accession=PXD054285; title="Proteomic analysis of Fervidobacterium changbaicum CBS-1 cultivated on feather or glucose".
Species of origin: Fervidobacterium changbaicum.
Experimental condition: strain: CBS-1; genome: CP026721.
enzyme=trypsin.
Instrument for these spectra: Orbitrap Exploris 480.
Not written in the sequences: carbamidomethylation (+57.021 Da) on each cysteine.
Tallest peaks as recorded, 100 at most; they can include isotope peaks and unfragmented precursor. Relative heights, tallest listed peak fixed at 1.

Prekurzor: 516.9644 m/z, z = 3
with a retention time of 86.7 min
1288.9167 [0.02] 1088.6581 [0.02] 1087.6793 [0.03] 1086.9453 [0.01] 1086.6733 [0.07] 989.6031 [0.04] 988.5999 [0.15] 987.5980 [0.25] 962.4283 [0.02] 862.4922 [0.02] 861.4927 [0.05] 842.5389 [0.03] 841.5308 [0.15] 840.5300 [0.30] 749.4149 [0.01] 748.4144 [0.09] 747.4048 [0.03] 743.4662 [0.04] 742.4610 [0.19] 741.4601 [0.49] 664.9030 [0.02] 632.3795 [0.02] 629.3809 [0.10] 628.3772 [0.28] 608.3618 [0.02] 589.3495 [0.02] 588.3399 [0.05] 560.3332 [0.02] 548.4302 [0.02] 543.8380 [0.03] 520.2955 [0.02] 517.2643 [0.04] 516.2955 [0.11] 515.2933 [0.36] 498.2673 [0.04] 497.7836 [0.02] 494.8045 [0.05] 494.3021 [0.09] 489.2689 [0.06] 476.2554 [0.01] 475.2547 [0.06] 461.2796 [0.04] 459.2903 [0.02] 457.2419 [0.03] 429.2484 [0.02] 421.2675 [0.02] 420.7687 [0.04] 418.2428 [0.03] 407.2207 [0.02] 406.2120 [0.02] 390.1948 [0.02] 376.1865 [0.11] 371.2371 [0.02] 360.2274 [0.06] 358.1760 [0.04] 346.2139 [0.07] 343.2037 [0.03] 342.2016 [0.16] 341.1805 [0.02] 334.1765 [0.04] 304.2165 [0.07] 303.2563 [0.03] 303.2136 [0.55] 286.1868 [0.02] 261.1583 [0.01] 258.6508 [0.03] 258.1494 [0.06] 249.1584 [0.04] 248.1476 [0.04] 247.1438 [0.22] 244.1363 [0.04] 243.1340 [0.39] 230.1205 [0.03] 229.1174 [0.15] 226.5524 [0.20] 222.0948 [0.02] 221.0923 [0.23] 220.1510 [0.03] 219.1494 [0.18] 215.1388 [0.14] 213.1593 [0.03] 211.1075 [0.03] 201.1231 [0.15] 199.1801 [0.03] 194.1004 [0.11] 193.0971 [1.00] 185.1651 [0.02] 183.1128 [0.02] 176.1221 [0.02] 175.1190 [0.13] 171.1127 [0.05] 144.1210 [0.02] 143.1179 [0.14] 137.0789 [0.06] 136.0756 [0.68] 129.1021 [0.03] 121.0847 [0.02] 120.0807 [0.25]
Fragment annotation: 175.1190 is y1+; 303.2136 is y2+; 418.2428 is y3+; 515.2933 is y4+; 258.1494 is y4++; 628.3772 is y5+; 741.4601 is y6+; 371.2371 is y6++; 840.5300 is y7+; 420.7687 is y7++; 987.5980 is y8+; 494.3021 is y8++; 1086.6733 is y9+; 543.8380 is y9++; 608.3618 is y10++; 664.9030 is y11++; 221.0923 is b2+; 334.1765 is b3+; 286.1868 is y2-NH3+; 498.2673 is y4-NH3+; 193.0971 is a2+; 185.1651 is internal-VI-CO; 201.1231 is internal-EV-CO; 211.1075 is internal-EV-H2O; 213.1593 is internal-VI; 215.1388 is internal-LE-CO; 219.1494 is internal-VF-CO; 229.1174 is internal-EV; 243.1340 is internal-LE; 247.1438 is internal-VF; 341.1805 is internal-PDK; 342.2016 is internal-LEV; 346.2139 is internal-VFV; 358.1760 is internal-EVF-H2O; 360.2274 is internal-FVI; 376.1865 is internal-EVF; 475.2547 is internal-EVFV; 489.2689 is internal-LEVF; 120.0807 is Imm-F; 136.0756 is Imm-Y; 121.0847 is Imm-F 13C; 137.0789 is Imm-Y 13C; 176.1221 is y1+ 13C; 194.1004 is a2+ 13C; 220.1510 is internal-VF-CO 13C; 222.0948 is b2+ 13C; 230.1205 is internal-EV 13C; 244.1363 is internal-LE 13C; 248.1476 is internal-VF 13C; 258.6508 is y4++ 13C; 304.2165 is y2+ 13C; 343.2037 is internal-LEV 13C; 421.2675 is y7++ 13C; 476.2554 is internal-EVFV 13C; 494.8045 is y8++ 13C; 516.2955 is y4+ 13C; 629.3809 is y5+ 13C; 742.4610 is y6+ 13C; 743.4662 is y6+ 13C2; 841.5308 is y7+ 13C; 842.5389 is y7+ 13C2; 988.5999 is y8+ 13C; 989.6031 is y8+ 13C2; 1087.6793 is y9+ 13C
Best match: GYLEVFVILPDKR (confident, 99%)
Formula: C74H117N17O19; Calculated monoisotopic mass: 1547.8712 Da; Precursor error: +0.1 ppm; Matched intensity: 87%; Bond coverage: 11 of 12; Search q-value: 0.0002; Protein match: Methyl-accepting chemotaxis protein (CBS1_00925, A0ABX5QQM5); Location: 104-116; Species: Fervidobacterium changbaicum